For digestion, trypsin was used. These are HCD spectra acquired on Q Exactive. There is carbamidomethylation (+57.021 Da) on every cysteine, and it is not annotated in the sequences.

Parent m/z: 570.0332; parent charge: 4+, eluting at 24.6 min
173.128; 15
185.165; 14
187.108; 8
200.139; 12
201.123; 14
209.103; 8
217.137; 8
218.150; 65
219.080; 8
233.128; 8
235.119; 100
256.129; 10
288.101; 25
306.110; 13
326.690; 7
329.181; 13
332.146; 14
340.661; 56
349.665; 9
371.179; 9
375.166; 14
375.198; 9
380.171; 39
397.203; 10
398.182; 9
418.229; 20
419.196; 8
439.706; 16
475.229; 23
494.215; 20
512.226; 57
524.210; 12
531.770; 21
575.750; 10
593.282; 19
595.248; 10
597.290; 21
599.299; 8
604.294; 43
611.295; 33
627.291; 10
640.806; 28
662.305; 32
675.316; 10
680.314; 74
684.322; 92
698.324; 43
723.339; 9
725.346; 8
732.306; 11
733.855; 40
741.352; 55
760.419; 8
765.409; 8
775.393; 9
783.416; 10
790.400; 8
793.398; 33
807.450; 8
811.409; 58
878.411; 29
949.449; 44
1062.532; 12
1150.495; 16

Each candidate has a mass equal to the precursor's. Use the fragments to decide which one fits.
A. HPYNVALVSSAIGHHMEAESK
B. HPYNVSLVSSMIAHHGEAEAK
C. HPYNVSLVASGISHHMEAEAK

Best fit: B
The counts of b and y ions that match are 4 for A, 23 for B and 12 for C.

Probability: 0.99
Peak identities: {"int VS": 187.108, "y2-H2O": 200.139, "y2-NH3": 201.123, "int AH": 209.103, "y2": 218.150, "int SM": 219.080, "b2": 235.119, "int SSM-H2O": 288.101, "int SSM": 306.110, "y3-H2O": 329.181, "int HHG": 332.146, "b6-H2O++": 340.661, "b6++": 349.665, "y7++": 371.179, "int PYN": 375.166, "b3-H2O": 380.171, "b7-H2O++": 397.203, "b3": 398.182, "y4": 418.229, "int SSMI": 419.196, "y8++": 439.706, "y9++": 475.229, "b4-H2O": 494.215, "b4": 512.226, "y10++": 531.770, "b5-H2O": 593.282, "y11++": 597.290, "y6": 604.294, "b5": 611.295, "y12++": 640.806, "y13-H2O++": 675.316, "b6-H2O": 680.314, "y13++": 684.322, "b6": 698.324, "y7-H2O": 723.339, "y14-NH3++": 725.346, "y14++": 733.855, "y7": 741.352, "a7": 783.416, "y15++": 790.400, "b7-H2O": 793.398, "b7": 811.409, "y8": 878.411, "y9": 949.449, "y10": 1062.532}